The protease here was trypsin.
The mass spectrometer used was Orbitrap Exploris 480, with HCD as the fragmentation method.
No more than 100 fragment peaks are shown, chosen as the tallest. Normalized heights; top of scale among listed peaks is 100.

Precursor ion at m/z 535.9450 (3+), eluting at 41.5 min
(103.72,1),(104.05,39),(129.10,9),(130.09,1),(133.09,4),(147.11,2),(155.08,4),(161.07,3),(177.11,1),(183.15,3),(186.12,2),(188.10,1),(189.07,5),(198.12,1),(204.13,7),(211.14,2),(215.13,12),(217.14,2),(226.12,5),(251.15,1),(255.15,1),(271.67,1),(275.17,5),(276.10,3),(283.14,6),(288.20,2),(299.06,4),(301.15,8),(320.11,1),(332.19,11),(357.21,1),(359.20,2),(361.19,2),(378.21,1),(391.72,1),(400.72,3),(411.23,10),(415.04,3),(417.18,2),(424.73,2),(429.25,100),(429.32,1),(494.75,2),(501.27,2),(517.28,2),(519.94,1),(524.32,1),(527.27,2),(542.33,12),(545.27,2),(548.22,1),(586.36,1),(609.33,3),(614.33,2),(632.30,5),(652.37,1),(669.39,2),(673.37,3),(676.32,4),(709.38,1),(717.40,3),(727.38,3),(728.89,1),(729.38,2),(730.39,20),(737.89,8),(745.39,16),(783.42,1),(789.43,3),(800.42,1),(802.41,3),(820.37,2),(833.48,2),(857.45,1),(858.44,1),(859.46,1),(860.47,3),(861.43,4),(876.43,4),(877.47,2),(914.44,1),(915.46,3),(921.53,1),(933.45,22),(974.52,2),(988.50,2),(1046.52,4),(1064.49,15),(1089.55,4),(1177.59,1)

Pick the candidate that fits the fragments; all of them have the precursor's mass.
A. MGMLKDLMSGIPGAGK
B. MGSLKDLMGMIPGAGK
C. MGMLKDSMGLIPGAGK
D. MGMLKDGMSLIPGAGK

Option B, MGSLKDLMGMIPGAGK. Ion matches (b and y): 15 for A, 26 for B, 15 for C and 15 for D.

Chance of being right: 0.99
Interpreted peaks:
Imm-M 104.05
y1-H2O 129.10
y1-NH3 130.09
y1 147.11
int. PG 155.08
a2 161.07
int. IP-CO 183.15
y2-H2O 186.12
b2 189.07
y2 204.13
int. IP 211.14
y5^2 215.13
int. PGA 226.12
y6^2 271.67
y3 275.17
b3 276.10
int. PGAG 283.14
int. MGM 320.11
y4 332.19
int. LKD 357.21
int. DLMG 417.18
y5 429.25
b5 517.28
y6 542.33
y11^2 545.27
y12^2 609.33
b6 632.30
y7 673.37
y14^2 709.38
a7 717.40
b7-H2O 727.38
y15-H2O^2 728.89
y15-NH3^2 729.38
y8 730.39
y15^2 737.89
b7 745.39
y9 861.43
b8 876.43
b9 933.45
y10 974.52
b10 1064.49
y11 1089.55
b11 1177.59